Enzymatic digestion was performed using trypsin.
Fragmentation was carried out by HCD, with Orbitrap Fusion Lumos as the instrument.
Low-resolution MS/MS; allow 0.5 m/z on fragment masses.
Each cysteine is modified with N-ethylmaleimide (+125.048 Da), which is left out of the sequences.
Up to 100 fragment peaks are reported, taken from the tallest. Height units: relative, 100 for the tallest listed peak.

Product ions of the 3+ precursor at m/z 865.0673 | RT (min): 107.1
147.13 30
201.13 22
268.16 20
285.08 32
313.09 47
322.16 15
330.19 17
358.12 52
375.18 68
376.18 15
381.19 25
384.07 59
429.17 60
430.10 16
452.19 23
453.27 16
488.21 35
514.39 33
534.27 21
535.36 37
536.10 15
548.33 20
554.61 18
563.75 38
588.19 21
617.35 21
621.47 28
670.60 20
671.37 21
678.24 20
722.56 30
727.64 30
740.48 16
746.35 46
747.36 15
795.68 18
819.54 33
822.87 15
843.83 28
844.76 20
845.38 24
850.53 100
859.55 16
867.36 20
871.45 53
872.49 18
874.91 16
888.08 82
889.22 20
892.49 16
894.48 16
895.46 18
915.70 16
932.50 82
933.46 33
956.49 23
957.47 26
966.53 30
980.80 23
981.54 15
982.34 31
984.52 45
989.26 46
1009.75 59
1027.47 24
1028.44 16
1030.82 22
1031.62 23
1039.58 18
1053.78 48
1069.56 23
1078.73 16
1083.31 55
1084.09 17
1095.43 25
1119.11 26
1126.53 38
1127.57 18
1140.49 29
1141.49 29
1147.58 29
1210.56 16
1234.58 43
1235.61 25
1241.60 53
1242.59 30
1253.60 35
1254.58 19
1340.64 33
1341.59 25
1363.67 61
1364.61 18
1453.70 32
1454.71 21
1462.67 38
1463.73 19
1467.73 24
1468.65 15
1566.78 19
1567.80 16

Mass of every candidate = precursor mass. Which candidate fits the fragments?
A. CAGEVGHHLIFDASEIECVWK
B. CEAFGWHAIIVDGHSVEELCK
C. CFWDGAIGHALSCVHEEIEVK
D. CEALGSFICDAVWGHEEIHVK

Final answer: B, CEAFGWHAIIVDGHSVEELCK. How many b and y ions does each candidate match? 6 for A, 34 for B, 11 for C and 7 for D.

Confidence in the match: 99%
Annotated peaks:
m/z 147.13: y1
m/z 201.13: a1
m/z 330.19: a2
m/z 358.12: b2
m/z 375.18: y2
m/z 376.18: y2 13C
m/z 429.17: b3
m/z 430.10: b3 13C
m/z 488.21: y3
m/z 514.39: b8^2
m/z 535.36: y8^2
m/z 563.75: y9^2
m/z 617.35: y4
m/z 621.47: y10^2
m/z 722.56: y18^3
m/z 727.64: y12^2
m/z 746.35: y5
m/z 747.36: y5 13C
m/z 819.54: y14^2
m/z 845.38: y6
m/z 874.91: b15^2
m/z 888.08: y15^2
m/z 932.50: y7
m/z 933.46: y7 13C
m/z 956.49: b7
m/z 989.26: b17^2
m/z 1009.75: y17^2
m/z 1027.47: b8
m/z 1028.44: b8 13C
m/z 1053.78: b18^2
m/z 1069.56: y8
m/z 1083.31: y18^2
m/z 1126.53: y9
m/z 1127.57: y9 13C
m/z 1140.49: b9
m/z 1241.60: y10
m/z 1242.59: y10 13C
m/z 1253.60: b10
m/z 1254.58: b10 13C
m/z 1340.64: y11
m/z 1341.59: y11 13C
m/z 1453.70: y12
m/z 1454.71: y12 13C
m/z 1467.73: b12
m/z 1468.65: b12 13C
m/z 1566.78: y13
m/z 1567.80: y13 13C